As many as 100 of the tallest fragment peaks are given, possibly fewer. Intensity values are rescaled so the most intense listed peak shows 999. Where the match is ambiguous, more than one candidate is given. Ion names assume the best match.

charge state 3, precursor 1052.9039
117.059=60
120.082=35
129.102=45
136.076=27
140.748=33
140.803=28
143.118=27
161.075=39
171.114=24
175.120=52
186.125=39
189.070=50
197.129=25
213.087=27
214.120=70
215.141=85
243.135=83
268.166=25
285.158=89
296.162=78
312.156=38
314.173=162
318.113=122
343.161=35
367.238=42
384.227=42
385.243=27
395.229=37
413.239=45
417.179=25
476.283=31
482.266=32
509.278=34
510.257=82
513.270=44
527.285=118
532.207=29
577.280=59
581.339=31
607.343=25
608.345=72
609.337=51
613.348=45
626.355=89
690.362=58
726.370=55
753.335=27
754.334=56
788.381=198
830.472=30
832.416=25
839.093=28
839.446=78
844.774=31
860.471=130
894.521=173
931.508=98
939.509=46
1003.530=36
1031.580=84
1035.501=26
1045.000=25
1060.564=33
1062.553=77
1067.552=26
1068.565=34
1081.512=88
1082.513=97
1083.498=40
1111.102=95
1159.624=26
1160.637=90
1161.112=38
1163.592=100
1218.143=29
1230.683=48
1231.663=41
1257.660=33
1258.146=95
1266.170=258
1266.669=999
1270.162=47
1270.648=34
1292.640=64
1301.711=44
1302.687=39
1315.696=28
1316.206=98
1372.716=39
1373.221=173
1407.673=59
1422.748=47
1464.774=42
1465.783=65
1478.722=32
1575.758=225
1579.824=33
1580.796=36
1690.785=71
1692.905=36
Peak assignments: 175.12 [y1]; 476.28 [y4]; 613.35 [y5]; 894.52 [y8]; 1031.58 [y9]; 1159.62 [y10]; 1230.68 [y11]; 1301.71 [y12]; 1579.82 [y14]; 1003.53 [y18^2+]; 1266.17 [y23^2+]; 1315.70 [y24^2+]; 1372.72 [y25^2+]; 243.14 [b2]; 314.17 [b3]; 413.24 [b4]; 527.29 [b5]; 626.36 [b6]; 1464.77 [b14]; 1692.91 [b16]; 1257.66 [y23-17^2+]; 296.16 [b3-18]; 395.23 [b4-18]; 509.28 [b5-18]; 510.26 [b5-17]; 608.35 [b6-18]; 215.14 [a2]; 385.24 [a4]; 285.16 [internal AVN]; 312.16 [internal VPD]; 384.23 [internal AVNV]; 136.08 [Y immonium]; 1465.78 [b14 isotope]
Ranking:
* EIAVNVPDVTIEAIIDYAAQHPALHTLSR, 0.99
Chemical formula: C141H226N38O44 | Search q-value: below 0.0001 | From protein: Radical SAM domain protein (DVU_3004, Q726V2) | Taxon: Nitratidesulfovibrio vulgaris | Order taken from the database: E1-I2, P7-I11, E12-I14, P22-L24, T26-S28

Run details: The study covers Nitratidesulfovibrio vulgaris str. Hildenborough and Methanococcus maripaludis S2. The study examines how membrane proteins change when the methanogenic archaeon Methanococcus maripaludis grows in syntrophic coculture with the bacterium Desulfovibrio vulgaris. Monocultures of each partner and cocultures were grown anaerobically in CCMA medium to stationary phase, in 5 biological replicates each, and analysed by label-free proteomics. The sample: material: whole cells; medium: CCMA medium, anaerobic, 37 °C; time: stationary phase. Proteins were cut into peptides with trypsin. The peptide ions were fragmented by HCD; the mass spectrometer was Orbitrap Exploris 480.